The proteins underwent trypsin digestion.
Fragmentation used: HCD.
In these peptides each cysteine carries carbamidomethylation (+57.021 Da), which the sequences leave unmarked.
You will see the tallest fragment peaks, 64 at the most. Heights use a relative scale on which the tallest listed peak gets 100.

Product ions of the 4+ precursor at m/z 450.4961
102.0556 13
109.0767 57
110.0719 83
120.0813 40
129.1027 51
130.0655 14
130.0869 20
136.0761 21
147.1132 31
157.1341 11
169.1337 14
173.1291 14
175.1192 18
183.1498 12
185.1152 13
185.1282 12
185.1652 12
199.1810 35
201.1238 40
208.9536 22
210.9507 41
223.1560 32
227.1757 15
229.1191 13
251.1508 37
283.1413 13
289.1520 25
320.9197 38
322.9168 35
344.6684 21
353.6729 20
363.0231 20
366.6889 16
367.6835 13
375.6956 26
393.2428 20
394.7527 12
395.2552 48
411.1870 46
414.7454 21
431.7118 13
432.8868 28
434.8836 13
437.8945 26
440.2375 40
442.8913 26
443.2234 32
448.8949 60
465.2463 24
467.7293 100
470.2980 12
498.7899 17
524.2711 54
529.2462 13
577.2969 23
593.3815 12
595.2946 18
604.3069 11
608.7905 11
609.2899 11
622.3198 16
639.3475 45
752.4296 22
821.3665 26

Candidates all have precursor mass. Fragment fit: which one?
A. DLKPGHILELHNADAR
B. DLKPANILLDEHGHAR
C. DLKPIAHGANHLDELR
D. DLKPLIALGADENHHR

Select B (DLKPANILLDEHGHAR). Matched b and y ions by option: 2 for A, 12 for B, 2 for C and 2 for D.

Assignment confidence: very strong, 99%
Marked peaks: 102.0556 is Imm-E, 110.0719 is Imm-H, 175.1192 is y1, 201.1238 is a2, 229.1191 is b2, 283.1413 is PAN internal, 289.1520 is y5++, 344.6684 is y6-H2O++, 353.6729 is y6++, 411.1870 is y7++, 440.2375 is y4, 467.7293 is y8++, 524.2711 is y9++, 577.2969 is y5, 622.3198 is b6-NH3, 639.3475 is b6, 752.4296 is b7, 821.3665 is y7